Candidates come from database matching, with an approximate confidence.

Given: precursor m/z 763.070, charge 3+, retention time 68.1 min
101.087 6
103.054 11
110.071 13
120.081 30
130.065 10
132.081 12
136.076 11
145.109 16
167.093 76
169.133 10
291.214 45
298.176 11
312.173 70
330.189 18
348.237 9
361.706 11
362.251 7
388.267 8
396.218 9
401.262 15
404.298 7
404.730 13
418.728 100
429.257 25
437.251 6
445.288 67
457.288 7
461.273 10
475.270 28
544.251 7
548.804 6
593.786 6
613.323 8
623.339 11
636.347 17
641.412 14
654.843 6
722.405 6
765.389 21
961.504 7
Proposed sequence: [iTRAQ4plex]-NAVH[Carbamidomethyl]VNLFETPVEAQYVR (confidence 0.90)
PTMs: an iTRAQ 4-plex tag on the N-terminus and carbamidomethylation on H4
Monoisotopic mass: 2286.1879 Da
Matched intensity: 56%
Protein: Lactadherin (MFGE8, Q08431)
Residues: 189-206
Order taken from the database: N1-A2, P11-V12, A14-Q15, Y16-R18
Peak labels: 418.73 = b6^2+, 312.17 = b4^2+, 120.08 = F immonium, 475.27 = b7^2+, 429.26 = b3, 765.39 = y6, 330.19 = b2, 636.35 = y5, 145.11 = whole tag, 401.26 = a3, 110.07 = H immonium, 361.71 = b5^2+, 136.08 = Y immonium, 298.18 = int. TPV, 623.34 = b4, 613.32 = b9^2+, 961.50 = y8, 722.41 = b5, 437.25 = y3, 654.84 = b10-H2O^2+, 548.80 = b8^2+

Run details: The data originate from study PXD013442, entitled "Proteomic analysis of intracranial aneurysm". Organism: Homo sapiens. Conditions of this sample: material: brain vessel tissue; groups in itraq mix: control and three intracranial aneurysm subgroups (pooled). The peptides come from proteins digested with trypsin. Tandem mass spectra were obtained on LTQ Orbitrap by means of HCD fragmentation.